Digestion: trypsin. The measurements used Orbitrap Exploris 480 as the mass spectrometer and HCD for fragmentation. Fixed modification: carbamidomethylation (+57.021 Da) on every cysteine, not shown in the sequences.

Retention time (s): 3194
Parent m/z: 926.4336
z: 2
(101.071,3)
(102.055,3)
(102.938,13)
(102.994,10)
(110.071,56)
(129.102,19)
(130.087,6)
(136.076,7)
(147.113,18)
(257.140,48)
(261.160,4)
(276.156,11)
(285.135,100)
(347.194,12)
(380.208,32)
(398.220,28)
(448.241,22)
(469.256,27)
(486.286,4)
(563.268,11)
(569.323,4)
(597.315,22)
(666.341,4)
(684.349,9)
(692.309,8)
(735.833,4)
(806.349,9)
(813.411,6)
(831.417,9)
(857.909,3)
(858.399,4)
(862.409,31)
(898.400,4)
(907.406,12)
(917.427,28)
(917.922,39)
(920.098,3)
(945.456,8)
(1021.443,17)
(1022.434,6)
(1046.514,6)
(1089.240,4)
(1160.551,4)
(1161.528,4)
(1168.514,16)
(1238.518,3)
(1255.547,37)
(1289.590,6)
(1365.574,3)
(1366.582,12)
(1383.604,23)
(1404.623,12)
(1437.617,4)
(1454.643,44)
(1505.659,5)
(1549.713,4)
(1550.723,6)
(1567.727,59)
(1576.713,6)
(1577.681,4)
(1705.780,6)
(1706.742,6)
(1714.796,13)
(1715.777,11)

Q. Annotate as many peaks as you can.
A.
* 147.11 = y1 +K
* 276.16 = y2 +E
* 347.19 = y3 +A
* 448.24 = y4 +T
* 563.27 = y5 +D
* 692.31 = y6 +E
* 806.35 = y7 +N
* 907.41 = y8 +T
* 1021.44 = y9 +N
* 1168.51 = y10 +F
* 1255.55 = y11 +S
* 1383.60 = y12 +Q
* 1454.64 = y13 +A
* 1567.73 = y14 +L
* 1714.80 = y15 +F
* 857.91 = y15++
* 285.14 = b2 +HF
* 398.22 = b3 +L
* 469.26 = b4 +A
* 597.32 = b5 +Q
* 684.35 = b6 +S
* 831.42 = b7 +F
* 945.46 = b8 +N
* 1046.51 = b9 +T
* 1160.55 = b10 +N
* 1289.59 = b11 +E
* 1404.62 = b12 +D
* 1505.66 = b13 +T
* 1576.71 = b14 +A
* 129.10 = y1-H2O
* 130.09 = y1-NH3
* 1238.52 = y11-NH3
* 1366.58 = y12-NH3
* 1437.62 = y13-NH3
* 1549.71 = y14-H2O
* 380.21 = b3-H2O
* 666.34 = b6-H2O
* 813.41 = b7-H2O
* 257.14 = a2
* 569.32 = a5
* 917.43 = parent-H2O++
* 917.92 = parent-NH3++
* 261.16 = int(FL)
* 101.07 = imm Q
* 102.06 = imm E
* 110.07 = imm H
* 1550.72 = y14-H2O iso1

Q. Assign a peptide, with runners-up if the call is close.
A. HFLAQSFNTNEDTAEK
Reliability: confident, 99%

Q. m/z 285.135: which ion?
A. The signal at m/z 285.135 is annotated b2: the first 2 residues (HF), charge 1+.